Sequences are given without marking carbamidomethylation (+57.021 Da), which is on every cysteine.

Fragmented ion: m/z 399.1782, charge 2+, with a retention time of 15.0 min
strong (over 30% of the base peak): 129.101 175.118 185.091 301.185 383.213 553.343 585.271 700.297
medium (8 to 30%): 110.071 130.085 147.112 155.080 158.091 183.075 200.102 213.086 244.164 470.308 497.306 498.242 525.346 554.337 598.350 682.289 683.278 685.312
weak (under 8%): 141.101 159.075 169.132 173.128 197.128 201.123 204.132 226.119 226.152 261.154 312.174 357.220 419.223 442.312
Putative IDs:
1. PDSDAHR - 99%
PTMs: none; Precursor mass error: -5.7 ppm; Explained intensity: 47%; Observed mass: 796.342 Da; Termini: one end was not made by the enzyme; Order not shown by the fragments: none
Peak labels:
m/z 175.118: y1
m/z 312.174: y2
m/z 383.213: y3
m/z 498.242: y4
m/z 585.271: y5
m/z 700.297: y6
m/z 213.086: b2
m/z 158.091: y1-NH3
m/z 682.289: y6-H2O
m/z 185.091: a2
m/z 110.071: Imm-H

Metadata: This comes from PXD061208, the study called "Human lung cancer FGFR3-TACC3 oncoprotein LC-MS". Sample organism: Homo sapiens. Conditions of this sample: strain: A549; material: cell lysate immunoprecipitate; extract: anti-FLAG immunoprecipitation. Proteins were proteolysed with trypsin. Instrument and fragmentation method: Orbitrap Exploris 480, HCD.